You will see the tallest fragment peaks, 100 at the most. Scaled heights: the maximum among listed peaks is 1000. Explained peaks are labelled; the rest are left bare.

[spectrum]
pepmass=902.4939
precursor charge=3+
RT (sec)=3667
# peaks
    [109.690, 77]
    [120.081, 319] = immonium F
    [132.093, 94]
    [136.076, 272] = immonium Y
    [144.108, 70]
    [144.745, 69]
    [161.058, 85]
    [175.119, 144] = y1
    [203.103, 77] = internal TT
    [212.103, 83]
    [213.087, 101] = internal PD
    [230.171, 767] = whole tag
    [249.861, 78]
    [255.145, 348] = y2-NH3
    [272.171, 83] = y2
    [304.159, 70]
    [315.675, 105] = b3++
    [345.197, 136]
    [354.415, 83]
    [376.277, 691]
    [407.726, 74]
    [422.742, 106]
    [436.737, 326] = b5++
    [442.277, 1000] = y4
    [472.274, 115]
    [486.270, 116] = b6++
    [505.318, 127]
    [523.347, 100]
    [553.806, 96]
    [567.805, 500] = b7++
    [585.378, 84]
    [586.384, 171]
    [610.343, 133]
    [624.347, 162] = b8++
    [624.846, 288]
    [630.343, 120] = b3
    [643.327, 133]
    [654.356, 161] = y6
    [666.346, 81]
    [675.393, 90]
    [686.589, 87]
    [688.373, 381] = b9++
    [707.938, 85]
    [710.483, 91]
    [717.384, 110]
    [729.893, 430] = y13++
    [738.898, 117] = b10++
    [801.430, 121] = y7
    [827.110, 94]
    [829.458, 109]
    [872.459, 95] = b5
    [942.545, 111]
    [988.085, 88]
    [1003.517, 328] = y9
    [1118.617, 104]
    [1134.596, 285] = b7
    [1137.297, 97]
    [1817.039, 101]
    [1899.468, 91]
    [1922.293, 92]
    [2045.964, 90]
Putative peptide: [+229.1629]-ERDLEVYLQTLLTTFPDVAPR
Chance of being right: 99%
Mods: a TMT 6/10/11-plex tag on the N-terminus
Chemical formula: C120[13C]4H198N29[15N]O37
Calculated mass: 2704.4639 Da
Mass error: -1.5 ppm
Matched intensity: 59%
Protein match: Nischarin (Nisch, Q80TM9)

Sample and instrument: The sample originates from Mus musculus. Experimental condition: strain: C57BL/6 background; material: tibialis anterior muscle; health: mixed: healthy and Duchenne muscular dystrophy models; time: 80 weeks of age; multiplexed genotypes: wild type, mdx, mdx52 (3 mice each); fraction: IEF fraction 30. The protein sample was treated with trypsin for digestion. Mass spectrometer: Q Exactive. Fragmentation method: HCD.